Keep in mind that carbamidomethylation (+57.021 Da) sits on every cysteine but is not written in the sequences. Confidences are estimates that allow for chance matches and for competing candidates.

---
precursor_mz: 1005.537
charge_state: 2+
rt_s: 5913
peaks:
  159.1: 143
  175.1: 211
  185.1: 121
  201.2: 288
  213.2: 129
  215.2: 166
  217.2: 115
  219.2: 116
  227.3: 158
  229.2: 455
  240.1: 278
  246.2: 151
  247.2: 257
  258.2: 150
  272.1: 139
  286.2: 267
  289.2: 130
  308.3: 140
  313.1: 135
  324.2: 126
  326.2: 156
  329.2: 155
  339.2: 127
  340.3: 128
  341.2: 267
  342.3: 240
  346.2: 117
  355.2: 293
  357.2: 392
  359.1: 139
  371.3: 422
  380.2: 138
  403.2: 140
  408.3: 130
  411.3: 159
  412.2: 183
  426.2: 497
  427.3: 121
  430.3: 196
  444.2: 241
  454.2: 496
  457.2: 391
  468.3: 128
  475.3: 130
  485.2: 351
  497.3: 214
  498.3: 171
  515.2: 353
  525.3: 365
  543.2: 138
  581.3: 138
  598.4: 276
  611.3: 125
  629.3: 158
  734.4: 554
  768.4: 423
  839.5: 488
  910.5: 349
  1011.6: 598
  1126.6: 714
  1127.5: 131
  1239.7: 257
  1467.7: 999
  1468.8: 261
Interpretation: ASVN(+0.98)GLPMIDTAAGLLNPVR
Match confidence: fairly high
Also possible: none close
PTMs: deamidation on N4 | Calculated mass: 2009.0616 Da | Backbone bonds with an ion: 14 of 19 | Residues the ladder does not order: A1-S2, N4-G5, P7-M8, G14-L15, P18-V19
Peak annotations: 159.1 [b2], 175.1 [y1], 240.1 [b3-18], 258.2 [b3], 355.2 [b4-18], 371.3 [y3], 412.2 [b5-18], 430.3 [b5], 468.3 [y4-17], 485.2 [y4], 515.2 [a6], 525.3 [b6-18], 543.2 [b6], 581.3 [y5-17], 598.4 [y5], 734.4 [y14^2], 768.4 [y7], 839.5 [y8], 910.5 [y9], 1011.6 [y10], 1126.6 [y11], 1127.5 [y11+i], 1239.7 [y12], 1467.7 [y14], 1468.8 [y14+i]

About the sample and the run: Conditions of this sample: organism: Salmonella enterica serovar Typhimurium; material: cells; medium: M9CA medium with glucose. The proteins had been digested by trypsin. Recorded on Orbitrap Fusion Lumos. Fragment masses are of low resolution, good to about 0.5 m/z.